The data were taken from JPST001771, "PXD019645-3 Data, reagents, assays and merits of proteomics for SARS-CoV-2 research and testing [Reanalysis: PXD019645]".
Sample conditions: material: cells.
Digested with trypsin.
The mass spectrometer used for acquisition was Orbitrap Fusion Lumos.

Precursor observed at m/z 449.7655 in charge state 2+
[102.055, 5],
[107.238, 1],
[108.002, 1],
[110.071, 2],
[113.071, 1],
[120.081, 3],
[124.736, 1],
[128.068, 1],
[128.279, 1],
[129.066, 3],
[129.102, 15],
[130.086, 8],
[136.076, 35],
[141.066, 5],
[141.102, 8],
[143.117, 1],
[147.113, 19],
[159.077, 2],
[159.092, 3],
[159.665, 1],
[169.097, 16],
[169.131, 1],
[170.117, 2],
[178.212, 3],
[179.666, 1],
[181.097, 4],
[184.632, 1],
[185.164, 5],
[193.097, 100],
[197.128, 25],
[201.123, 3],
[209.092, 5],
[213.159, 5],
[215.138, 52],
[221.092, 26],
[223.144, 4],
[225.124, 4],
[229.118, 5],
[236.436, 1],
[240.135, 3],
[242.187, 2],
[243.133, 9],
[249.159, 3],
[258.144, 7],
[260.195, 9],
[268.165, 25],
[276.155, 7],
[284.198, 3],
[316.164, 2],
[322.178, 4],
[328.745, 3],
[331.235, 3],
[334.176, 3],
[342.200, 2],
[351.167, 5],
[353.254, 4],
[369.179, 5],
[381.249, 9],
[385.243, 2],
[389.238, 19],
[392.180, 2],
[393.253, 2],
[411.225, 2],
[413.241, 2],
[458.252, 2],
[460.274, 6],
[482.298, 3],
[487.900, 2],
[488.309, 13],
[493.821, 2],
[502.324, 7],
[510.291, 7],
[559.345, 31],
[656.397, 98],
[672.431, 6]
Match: ELPAVLEK
Confidence in the match: very strong
Modifications: none
Formula: C41H71N9O13
Intensity explained: 55%
Bonds covered: 7 of 7
Measured neutral mass: 897.516 Da
Residues the ladder does not order: none
Interpreted peaks: 147.113 (y1), 276.155 (y2), 389.238 (y3), 488.309 (y4), 559.345 (y5), 656.397 (y6), 385.243 (y7^2), 243.133 (b2), 411.225 (b4), 510.291 (b5), 129.102 (y1-18), 130.086 (y1-17), 258.144 (y2-18), 225.124 (b2-18), 322.178 (b3-18), 102.055 (a1), 215.138 (a2), 482.298 (a5), 141.102 (internal PA-28), 169.097 (internal PA), 185.164 (internal VL-28), 213.159 (internal VL), 268.165 (internal PAV), 284.198 (internal AVL), 342.200 (internal VLE), 381.249 (internal LPAV), 413.241 (internal AVLE)